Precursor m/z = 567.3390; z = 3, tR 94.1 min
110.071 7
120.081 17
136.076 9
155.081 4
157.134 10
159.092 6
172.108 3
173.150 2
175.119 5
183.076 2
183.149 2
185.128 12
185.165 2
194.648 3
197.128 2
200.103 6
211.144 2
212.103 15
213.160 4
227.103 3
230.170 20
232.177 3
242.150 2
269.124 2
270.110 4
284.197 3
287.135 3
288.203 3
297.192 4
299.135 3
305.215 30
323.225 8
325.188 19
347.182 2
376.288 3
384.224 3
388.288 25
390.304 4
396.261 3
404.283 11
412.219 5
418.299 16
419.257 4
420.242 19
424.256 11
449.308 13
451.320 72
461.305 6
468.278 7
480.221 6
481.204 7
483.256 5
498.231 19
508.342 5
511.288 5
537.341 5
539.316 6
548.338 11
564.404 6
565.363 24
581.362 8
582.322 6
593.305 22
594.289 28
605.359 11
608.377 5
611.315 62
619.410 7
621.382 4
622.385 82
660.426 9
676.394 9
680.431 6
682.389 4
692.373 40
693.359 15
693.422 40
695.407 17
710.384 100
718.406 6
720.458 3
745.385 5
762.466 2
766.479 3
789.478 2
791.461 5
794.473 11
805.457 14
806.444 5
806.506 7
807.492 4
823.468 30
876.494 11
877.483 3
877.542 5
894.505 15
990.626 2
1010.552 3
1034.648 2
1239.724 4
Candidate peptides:
#1 QASPNIVIALAGNK[+304.2071]	0.99
Modifications: a TMTpro tag on K14
Theoretical neutral mass: 1698.9953 Da
Explained intensity: 70%
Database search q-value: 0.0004
Protein match: Ras-related protein Rab-5C (Rab5c, P35278)
Location: 122-135
Stretches of unproven order: Q1-A2, P4-N5
Peaks accounted for: 710.38 (b7), 622.39 (y3), 451.32 (y1), 611.32 (b6), 692.37 (b7-H2O), 693.42 (y4), 305.22 (cleaved tag), 823.47 (b8), 594.29 (b6-NH3), 565.36 (y2), 593.31 (b6-H2O), 325.19 (internal PNI), 498.23 (b5), 212.10 (internal PN), 693.36 (b7-NH3), 894.51 (b9), 805.46 (b8-H2O), 185.13 (internal IA), 605.36 (y3-NH3), 424.26 (internal PNIV), 876.49 (b9-H2O), 548.34 (y2-NH3), 157.13 (internal IA-CO), 676.39 (y4-NH3), 806.51 (y5), 481.20 (b5-NH3), 480.22 (b5-H2O), 200.10 (b2), 608.38 (internal PNIVIA), 537.34 (internal PNIVI), 412.22 (internal SPNI), 877.54 (y6), 806.44 (b8-NH3), 682.39 (a7), 213.16 (internal IV), 270.11 (b3-NH3), 877.48 (b9-NH3), 284.20 (internal VIA), 172.11 (a2), 299.14 (internal SPN), 287.14 (b3), 269.12 (b3-H2O), 185.17 (internal IV-CO), 990.63 (y7), 183.08 (b2-NH3), 242.15 (internal LAG), 789.48 (y5-NH3)

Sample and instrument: Sample: Mus musculus. Sample details: material: chondrocytes; extract: total protein (unenriched); fraction: 09. The digesting enzyme was trypsin. The measurements were made on Orbitrap Fusion Lumos.